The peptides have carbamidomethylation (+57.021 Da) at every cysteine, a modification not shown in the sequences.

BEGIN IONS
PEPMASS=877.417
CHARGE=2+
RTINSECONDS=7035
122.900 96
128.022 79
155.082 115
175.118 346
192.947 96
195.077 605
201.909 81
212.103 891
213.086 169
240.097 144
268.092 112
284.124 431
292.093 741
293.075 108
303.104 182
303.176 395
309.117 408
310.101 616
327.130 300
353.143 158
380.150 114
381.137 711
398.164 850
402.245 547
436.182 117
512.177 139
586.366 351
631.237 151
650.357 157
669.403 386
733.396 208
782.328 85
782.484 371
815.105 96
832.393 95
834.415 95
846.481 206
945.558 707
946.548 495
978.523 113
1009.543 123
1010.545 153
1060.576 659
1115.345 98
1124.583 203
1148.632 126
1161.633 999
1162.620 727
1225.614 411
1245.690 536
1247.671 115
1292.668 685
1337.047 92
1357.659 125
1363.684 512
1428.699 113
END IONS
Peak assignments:
y1: 175.118
b2-NH3: 195.077
b2: 212.103
internal-PD: 213.086
internal-PDA: 284.124
y3: 303.176
b3-H2O: 309.117
b3-NH3: 310.101
b3: 327.130
b4-H2O: 380.150
b4-NH3: 381.137
b4: 398.164
y4: 402.245
b5-NH3: 512.177
y6: 586.366
internal-PDAMTD: 631.237
y7-CH4SO: 669.403
y7: 733.396
y8-CH4SO: 782.484
y8: 846.481
y9-CH4SO: 945.558
y9-CH4SO iso1: 946.548
y9: 1009.543
y9 iso1: 1010.545
y10-CH4SO: 1060.576
y10: 1124.583
y11-CH4SO: 1161.633
y11-CH4SO iso1: 1162.620
y11: 1225.614
y12-CH4SO: 1292.668
y13-CH4SO: 1363.684
Proposed sequence: NPDAMTDYLM[Oxidation]AIVGAR
Certainty: 99%
Mods: oxidation on M10
Formula: C74H120N20O25S2
Calculated monoisotopic mass: 1752.8175 Da
Residues whose order the peaks leave open: N1-P2, A11-I12, G14-A15

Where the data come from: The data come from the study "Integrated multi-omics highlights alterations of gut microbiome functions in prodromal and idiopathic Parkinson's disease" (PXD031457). Recorded for this sample: organism: human gut metagenome; material: feces. The digestion used trypsin. Analysis was carried out on Q Exactive HF.